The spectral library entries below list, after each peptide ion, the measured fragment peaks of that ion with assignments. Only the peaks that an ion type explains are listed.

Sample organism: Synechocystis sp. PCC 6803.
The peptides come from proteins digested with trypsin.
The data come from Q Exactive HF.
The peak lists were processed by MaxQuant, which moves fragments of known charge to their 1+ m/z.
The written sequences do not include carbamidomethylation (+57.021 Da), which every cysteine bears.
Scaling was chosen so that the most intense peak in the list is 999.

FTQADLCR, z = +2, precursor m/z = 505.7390
101.071 (231) Q immonium
120.081 (999) F immonium
175.119 (105) y_1
212.103 (49) internal TQ-H2O
221.128 (546) a_2
230.113 (81) internal TQ
231.112 (122) b_2-H2O
249.123 (118) b_2
318.122 (31) y_2-NH3
335.149 (127) y_2
359.170 (32) b_3-H2O
372.676 (73) y_6-H2O(2+)
448.233 (264) y_3
563.260 (302) y_4
634.296 (595) y_5
744.343 (35) y_6-H2O
745.329 (191) y_6-NH3
762.355 (597) y_6
863.402 (236) y_7
Confidence: 99%

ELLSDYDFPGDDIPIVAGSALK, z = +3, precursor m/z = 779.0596
120.081 (53) F immonium
129.102 (15) y_1-H2O
130.086 (13) y_1-NH3
136.075 (15) Y immonium
147.113 (30) y_1
183.149 (182) internal IP-CO
201.123 (20) y_4-NH3(2+)
211.144 (125) internal IP
215.139 (53) a_2
243.133 (71) b_2
260.196 (13) y_2
270.108 (62) internal PGD
279.097 (14) internal DY
310.212 (55) internal PIV
338.207 (41) b_3-H2O
356.217 (19) b_3
381.249 (14) internal PIVA
385.134 (361) internal PGDD
394.124 (15) internal DYD
418.265 (19) y_4
425.237 (20) b_4-H2O
475.287 (80) y_5
481.156 (52) internal SDYD
498.218 (54) internal PGDDI
540.266 (32) b_5-H2O
546.324 (138) y_6
558.276 (13) b_5
645.392 (288) y_7
703.330 (21) b_6-H2O
721.339 (13) b_6
758.476 (74) y_8
818.356 (22) b_7-H2O
836.365 (52) b_7
837.518 (15) y_9-H2O
855.528 (999) y_9
955.438 (17) a_8
965.423 (38) b_8-H2O
968.613 (18) y_10
983.434 (108) b_8
1083.638 (16) y_11
1255.687 (24) y_13
1352.740 (46) y_14
1367.561 (42) b_12
1480.645 (13) b_13
Confidence: 99%

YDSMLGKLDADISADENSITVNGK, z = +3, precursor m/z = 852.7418
129.102 (204) y_1-H2O
136.076 (511) Y immonium
147.113 (122) y_1
186.124 (87) y_2-H2O
204.134 (297) y_2
251.102 (252) a_2
274.103 (230) internal SAD
279.097 (383) b_2
301.150 (104) y_3-NH3
318.177 (676) y_3
348.118 (133) b_3-H2O
366.129 (247) b_3
417.245 (160) y_4
447.191 (120) internal DSML
518.293 (999) y_5
631.376 (198) y_6
718.409 (306) y_7
815.426 (116) y_8-NH3
832.450 (444) y_8
908.453 (78) b_8
961.491 (190) y_9
1023.477 (81) b_9
1076.517 (385) y_10
1147.556 (334) y_11
1209.544 (821) b_11
1217.567 (98) y_12-NH3
1234.587 (385) y_12
Confidence: 99%